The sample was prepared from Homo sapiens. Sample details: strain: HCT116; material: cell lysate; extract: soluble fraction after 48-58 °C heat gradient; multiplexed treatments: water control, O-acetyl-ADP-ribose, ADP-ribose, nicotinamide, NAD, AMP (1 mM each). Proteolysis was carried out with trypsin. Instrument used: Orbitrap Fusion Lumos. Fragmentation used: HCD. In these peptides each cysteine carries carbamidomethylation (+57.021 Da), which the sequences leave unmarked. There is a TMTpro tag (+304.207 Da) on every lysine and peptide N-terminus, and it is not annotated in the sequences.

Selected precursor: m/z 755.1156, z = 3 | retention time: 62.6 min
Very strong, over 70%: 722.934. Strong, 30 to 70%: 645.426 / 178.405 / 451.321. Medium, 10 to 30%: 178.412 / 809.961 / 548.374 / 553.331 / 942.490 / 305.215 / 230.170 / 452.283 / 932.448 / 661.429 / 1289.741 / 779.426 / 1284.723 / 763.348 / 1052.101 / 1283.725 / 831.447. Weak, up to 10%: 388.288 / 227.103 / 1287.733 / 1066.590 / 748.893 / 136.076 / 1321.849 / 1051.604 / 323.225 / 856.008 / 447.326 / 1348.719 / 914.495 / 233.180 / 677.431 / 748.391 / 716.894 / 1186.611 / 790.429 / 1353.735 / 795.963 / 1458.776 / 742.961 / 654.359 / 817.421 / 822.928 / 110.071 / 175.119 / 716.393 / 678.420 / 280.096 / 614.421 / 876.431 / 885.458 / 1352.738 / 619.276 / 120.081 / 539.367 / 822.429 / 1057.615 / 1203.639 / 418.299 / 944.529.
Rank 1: FTPEYPFKPPK 0.99
Modifications: only the fixed ones | Formula: C92[13C]21H170N16[15N]6O25 | Precursor mass error: +0.7 ppm | Share of listed intensity explained: 40% | Bond coverage: 8 of 10 | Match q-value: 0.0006 | From protein: Ubiquitin-conjugating enzyme E2 E1 (UBE2E1, P51965) | Residues: 102-112 | Protein's organism: Homo sapiens | Residues the ladder does not order: P3-E4, P6-F7
Peak annotations:
451.321,y1
548.374,y2
645.426,y3
539.367,y4++
1321.849,y6
661.429,y6++
742.961,y7++
856.008,y9++
452.283,b1
553.331,b2
779.426,b4
942.490,b5
1186.611,b7
809.961,b8++
914.495,a5
677.431,int. PFK
1066.590,int. PEYPFK
120.081,immonium F
136.076,immonium Y
305.215,whole tag